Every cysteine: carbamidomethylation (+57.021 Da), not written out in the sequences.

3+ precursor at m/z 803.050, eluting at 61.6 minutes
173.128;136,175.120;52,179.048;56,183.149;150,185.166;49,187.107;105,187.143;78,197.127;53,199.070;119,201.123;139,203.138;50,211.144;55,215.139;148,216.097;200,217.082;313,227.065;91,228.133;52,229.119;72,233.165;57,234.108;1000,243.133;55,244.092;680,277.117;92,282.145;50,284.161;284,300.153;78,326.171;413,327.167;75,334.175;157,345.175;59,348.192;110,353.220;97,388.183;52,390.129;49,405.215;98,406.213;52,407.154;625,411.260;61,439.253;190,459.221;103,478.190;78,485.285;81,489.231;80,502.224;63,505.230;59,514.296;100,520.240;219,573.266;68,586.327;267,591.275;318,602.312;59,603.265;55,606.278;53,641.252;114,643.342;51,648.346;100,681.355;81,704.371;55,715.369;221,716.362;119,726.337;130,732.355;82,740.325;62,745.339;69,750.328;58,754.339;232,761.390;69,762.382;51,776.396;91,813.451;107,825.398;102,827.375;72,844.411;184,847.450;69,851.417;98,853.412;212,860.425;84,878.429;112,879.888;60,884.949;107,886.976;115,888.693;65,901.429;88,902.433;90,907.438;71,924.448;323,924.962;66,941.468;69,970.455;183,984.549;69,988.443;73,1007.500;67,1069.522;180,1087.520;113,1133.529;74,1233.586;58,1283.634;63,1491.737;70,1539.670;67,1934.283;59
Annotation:
- 234.108: y2+ +TN
- 606.278: y6+
- 244.092: b2+ +DQ
- 407.154: b3+ +Y
- 520.240: b4+ +I
- 591.275: b5+ +A
- 754.339: b6+ +Y
- 853.412: b7+ +V
- 924.448: b8+ +A
- 1087.520: b9+ +Y
- 217.082: y2-NH3+
- 459.221: y5-H2O+
- 227.065: b2-NH3+
- 390.129: b3-NH3+
- 502.224: b4-H2O+
- 573.266: b5-H2O+
- 216.097: a2+
- 326.171: PLD internal
- 334.175: AYV internal
- 345.175: GSVT internal
- 348.192: YIA internal
- 405.215: QYI internal
- 439.253: PLDL internal
- 489.231: YPLD internal
- 505.230: DLFE internal
- 586.327: PLDLF internal
- 715.369: PLDLFE internal
Putative peptide: DQYIAYVAYPLDLFEEGSVTN
Reliability: 0.99
Competing matches: none found
Molecular formula: C111H159N23O37
Backbone bonds with an ion: 10 of 20
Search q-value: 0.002

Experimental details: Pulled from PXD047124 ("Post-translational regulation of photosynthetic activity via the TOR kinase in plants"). The sample derives from Nicotiana benthamiana. Recorded for this sample: material: leaf; treatment: AZD-8055 (TOR inhibitor); dose: 10 µM. Digestion enzyme: trypsin. Acquired on Q Exactive with HCD.